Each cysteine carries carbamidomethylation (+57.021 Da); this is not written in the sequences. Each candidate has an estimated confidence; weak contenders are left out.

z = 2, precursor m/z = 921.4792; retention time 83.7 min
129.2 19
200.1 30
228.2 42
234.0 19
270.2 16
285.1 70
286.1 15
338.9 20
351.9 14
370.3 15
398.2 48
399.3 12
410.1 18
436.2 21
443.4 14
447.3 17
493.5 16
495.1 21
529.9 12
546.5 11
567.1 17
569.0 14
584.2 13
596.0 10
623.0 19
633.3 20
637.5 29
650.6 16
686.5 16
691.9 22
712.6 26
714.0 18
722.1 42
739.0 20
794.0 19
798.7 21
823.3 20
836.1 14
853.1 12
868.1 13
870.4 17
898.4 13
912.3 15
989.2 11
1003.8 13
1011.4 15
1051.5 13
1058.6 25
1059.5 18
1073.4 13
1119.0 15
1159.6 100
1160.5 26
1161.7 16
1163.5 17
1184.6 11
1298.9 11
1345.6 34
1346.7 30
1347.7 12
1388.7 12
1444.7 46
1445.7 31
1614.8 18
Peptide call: NLGIVSVTSTDTGSLYSK, 0.99
Mods: none; Monoisotopic mass: 1840.9418 Da; Cleavages seen: 9 of 17; Organism: Danio rerio; Residues whose order the peaks leave open: N1-L2, S9-T10, D11-Y16, S17-K18
Ion assignments:
a2: 200.1
b2: 228.2
y2: 234.0
b3: 285.1
b4: 398.2
b4+i: 399.3
y10²⁺: 529.9
b6: 584.2
y8: 870.4
p-H2O²⁺: 912.3
y10: 1058.6
y10+i: 1059.5
y11: 1159.6
y11+i: 1160.5
y13: 1345.6
y13+i: 1346.7
y14: 1444.7
y16: 1614.8

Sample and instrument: Organism(s): Danio rerio. The study characterises extracellular vesicles (exosomes) in zebrafish using CD63-pHluorin as a marker. EVs from cultured zebrafish fibroblasts were profiled first. Then EVs from dissociated 3 dpf embryos expressing CD63-pHluorin in the yolk syncytial layer were enriched by GFP-trap and compared with a background pull-down from non-expressing control embryos. Recorded for this sample: material: extracellular vesicles. The proteins had been digested by trypsin. The measurements used LTQ Orbitrap as the mass spectrometer and HCD for fragmentation. Fragment m/z values are accurate only to about 0.5.